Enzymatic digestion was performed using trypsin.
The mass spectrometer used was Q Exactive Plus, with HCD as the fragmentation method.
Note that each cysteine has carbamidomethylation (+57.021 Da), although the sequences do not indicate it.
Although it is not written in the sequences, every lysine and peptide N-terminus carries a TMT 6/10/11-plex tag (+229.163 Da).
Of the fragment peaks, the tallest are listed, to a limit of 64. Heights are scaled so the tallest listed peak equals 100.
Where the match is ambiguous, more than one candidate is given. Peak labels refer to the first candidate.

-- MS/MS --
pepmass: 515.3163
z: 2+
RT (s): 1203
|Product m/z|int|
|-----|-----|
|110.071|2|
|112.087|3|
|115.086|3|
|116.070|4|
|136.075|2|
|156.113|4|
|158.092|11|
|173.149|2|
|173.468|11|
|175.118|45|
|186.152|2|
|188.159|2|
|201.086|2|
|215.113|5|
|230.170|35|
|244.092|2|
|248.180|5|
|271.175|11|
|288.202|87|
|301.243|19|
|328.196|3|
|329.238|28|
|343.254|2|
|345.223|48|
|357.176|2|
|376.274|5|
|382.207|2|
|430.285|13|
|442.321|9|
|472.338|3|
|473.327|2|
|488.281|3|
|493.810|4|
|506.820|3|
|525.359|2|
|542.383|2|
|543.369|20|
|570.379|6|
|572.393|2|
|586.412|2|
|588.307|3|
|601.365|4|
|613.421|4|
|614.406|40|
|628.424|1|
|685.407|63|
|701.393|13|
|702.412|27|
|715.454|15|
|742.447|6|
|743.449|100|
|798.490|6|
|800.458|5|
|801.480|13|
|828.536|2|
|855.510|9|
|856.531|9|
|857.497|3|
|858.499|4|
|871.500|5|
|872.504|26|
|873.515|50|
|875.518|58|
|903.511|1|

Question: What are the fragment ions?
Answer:
175.118 → y_1+
345.223 → y_3+
588.307 → y_5+
701.393 → y_6+
329.238 → b_1+
442.321 → b_2+
570.379 → b_3+
685.407 → b_4+
798.490 → b_5+
855.510 → b_6+
158.092 → y_1-NH3+
215.113 → y_2-NH3+
328.196 → y_3-NH3+
301.243 → a_1+
542.383 → a_3+
357.176 → internal-LQD
112.087 → immonium R-NH3
230.170 → whole tag

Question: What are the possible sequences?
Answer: {"VLQDLGR": 0.99}